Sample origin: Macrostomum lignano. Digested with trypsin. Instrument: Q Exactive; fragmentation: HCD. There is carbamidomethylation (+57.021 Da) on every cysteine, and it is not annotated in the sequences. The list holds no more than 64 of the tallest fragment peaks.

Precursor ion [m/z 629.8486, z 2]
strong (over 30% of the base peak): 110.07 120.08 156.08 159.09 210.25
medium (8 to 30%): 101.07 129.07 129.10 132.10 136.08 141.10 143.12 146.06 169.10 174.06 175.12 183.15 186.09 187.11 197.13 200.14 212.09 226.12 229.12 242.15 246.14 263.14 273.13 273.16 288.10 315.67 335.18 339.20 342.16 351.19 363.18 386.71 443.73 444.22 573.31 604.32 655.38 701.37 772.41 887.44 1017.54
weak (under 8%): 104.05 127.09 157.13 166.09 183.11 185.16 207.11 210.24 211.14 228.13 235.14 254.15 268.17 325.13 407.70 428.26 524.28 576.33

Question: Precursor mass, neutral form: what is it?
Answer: (m/z − 1.00728) × 2 = 1257.683 Da.

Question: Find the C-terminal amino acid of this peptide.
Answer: It is leucine or isoleucine (L/I).

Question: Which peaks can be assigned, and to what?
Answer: 132.10 = y1 | 246.14 = y2 | 655.38 = y7 | 1017.54 = y11 | 129.07 = b2 | 242.15 = b3 | 339.20 = b4 | 604.32 = b7 | 701.37 = b8 | 351.19 = b8^2 | 228.13 = y2-H2O | 229.12 = y2-NH3 | 101.07 = a2 | 576.33 = a7 | 226.12 = internal PAG | 268.17 = internal GLP | 363.18 = internal PAGH | 524.28 = internal PLGAAN | 573.31 = internal PAGHPL | 110.07 = imm. H

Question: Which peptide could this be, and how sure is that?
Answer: AGLPAGHPLGAANL
Probability correct: 0.99

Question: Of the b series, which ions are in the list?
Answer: b2, b3, b4, b7 and b8.